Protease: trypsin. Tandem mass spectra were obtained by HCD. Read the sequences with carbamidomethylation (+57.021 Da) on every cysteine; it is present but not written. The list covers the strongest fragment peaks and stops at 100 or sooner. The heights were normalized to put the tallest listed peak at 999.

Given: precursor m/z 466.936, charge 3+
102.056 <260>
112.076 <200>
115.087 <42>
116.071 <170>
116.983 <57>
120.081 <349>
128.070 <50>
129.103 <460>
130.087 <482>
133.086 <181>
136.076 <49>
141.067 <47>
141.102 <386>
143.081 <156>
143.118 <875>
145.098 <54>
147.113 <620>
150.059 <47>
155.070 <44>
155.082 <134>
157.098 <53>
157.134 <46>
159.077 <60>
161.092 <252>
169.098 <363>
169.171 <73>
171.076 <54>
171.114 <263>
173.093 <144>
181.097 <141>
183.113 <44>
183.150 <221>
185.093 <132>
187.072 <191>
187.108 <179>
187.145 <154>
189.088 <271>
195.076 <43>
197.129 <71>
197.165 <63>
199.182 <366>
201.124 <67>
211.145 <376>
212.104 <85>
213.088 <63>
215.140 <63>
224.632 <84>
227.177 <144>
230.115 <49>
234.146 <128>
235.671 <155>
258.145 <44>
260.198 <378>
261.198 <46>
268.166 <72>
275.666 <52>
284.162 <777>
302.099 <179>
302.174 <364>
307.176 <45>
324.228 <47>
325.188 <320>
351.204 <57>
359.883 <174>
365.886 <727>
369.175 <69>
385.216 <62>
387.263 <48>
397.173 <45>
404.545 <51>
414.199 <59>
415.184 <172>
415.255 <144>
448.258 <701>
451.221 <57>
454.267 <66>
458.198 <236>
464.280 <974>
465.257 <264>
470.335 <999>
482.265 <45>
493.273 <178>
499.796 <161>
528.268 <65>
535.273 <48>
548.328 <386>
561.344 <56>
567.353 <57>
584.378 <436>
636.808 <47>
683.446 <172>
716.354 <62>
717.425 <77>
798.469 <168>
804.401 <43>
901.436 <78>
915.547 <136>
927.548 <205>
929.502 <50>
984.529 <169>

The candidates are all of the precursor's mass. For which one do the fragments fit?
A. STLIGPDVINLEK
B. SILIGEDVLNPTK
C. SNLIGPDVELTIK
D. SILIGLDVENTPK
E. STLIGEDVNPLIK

E

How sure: confident, 99%
Ion assignments: 147.113 = y1+, 260.198 = y2+, 187.145 = y3++, 470.335 = y4+, 235.671 = y4++, 584.378 = y5+, 683.446 = y6+, 798.469 = y7+, 984.529 = y9+, 189.088 = b2+, 302.174 = b3+, 415.255 = b4+, 716.354 = b7+, 129.103 = y1-H2O+, 130.087 = y1-NH3+, 567.353 = y5-NH3+, 171.076 = b2-H2O+, 284.162 = b3-H2O+, 454.267 = b5-H2O+, 161.092 = a2+, 387.263 = a4+, 302.099 = internal-GED, 324.228 = internal-PLI, 325.188 = internal-NPL, 415.184 = internal-IGED, 102.056 = E immonium